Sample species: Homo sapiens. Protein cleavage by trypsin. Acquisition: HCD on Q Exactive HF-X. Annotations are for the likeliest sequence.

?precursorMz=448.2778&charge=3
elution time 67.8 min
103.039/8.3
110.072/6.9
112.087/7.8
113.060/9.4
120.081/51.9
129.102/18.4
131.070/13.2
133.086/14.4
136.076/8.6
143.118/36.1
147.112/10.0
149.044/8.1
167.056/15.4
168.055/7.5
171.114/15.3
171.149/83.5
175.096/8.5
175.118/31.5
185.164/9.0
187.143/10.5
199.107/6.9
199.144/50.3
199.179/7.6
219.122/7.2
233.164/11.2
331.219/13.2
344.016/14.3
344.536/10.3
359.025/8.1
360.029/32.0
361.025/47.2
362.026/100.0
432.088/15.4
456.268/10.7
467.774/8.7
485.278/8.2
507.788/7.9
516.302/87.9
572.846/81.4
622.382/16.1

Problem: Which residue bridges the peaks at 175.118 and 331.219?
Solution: Difference 156.101, in line with arginine (R) (residue mass 156.101).

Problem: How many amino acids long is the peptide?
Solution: A total of 11 residues.

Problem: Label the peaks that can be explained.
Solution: 112.087 is imm R-NH3 | 120.081 is imm F | 171.114 is internal-PT-CO | 171.149 is a(2) | 175.118 is y(1) | 199.107 is internal-PT | 199.144 is b(2) | 331.219 is y(2) | 344.536 is y(8)+++ | 467.774 is y(7)++ | 507.788 is y(8)-NH3++ | 516.302 is y(8)++ | 572.846 is y(9)++ | 622.382 is y(10)++

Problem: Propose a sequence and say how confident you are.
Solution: VVLPTFILERR 0.99